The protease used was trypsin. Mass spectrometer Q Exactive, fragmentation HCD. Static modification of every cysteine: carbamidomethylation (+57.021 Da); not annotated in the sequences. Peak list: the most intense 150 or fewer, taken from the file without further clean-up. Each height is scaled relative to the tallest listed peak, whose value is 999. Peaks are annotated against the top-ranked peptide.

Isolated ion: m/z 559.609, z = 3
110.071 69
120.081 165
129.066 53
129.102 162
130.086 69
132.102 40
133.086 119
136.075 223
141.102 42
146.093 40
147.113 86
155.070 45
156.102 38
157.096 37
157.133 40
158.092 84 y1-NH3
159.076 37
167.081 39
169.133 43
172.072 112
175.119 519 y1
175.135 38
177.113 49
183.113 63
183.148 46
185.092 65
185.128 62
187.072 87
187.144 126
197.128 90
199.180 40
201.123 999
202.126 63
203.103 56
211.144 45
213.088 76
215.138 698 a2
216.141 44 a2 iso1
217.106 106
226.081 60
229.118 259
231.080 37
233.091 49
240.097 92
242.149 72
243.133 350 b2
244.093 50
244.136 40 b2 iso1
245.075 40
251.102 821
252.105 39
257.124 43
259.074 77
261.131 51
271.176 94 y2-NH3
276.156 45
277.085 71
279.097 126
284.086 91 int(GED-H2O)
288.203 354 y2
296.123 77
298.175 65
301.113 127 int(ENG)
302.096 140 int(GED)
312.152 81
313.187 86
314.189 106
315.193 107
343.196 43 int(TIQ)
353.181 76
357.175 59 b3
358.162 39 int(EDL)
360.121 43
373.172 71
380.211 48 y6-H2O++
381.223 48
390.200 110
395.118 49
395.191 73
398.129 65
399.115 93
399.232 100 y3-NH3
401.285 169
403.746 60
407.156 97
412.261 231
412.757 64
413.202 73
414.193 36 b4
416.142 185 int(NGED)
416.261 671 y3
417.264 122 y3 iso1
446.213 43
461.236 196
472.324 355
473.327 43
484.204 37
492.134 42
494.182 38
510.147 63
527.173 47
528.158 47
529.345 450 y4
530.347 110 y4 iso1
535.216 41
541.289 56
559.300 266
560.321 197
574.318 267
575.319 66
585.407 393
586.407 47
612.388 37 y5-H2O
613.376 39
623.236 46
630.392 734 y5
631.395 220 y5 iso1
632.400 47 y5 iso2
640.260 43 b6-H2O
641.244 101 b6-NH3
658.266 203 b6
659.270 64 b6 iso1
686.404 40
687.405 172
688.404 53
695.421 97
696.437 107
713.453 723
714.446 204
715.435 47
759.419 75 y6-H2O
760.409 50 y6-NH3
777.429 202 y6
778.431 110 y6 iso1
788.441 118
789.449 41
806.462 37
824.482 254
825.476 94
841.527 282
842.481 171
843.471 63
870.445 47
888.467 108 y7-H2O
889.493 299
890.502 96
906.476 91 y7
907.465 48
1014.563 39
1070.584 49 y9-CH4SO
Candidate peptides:
1) LENGEDLEM(+15.99)TIQLR: 0.99
Formula: C69H117N19O27S; Calculated monoisotopic mass: 1675.8087 Da; Share of listed intensity explained: 34%; Bond coverage: 11 of 13; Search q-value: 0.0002; Measured neutral mass: 1675.805 Da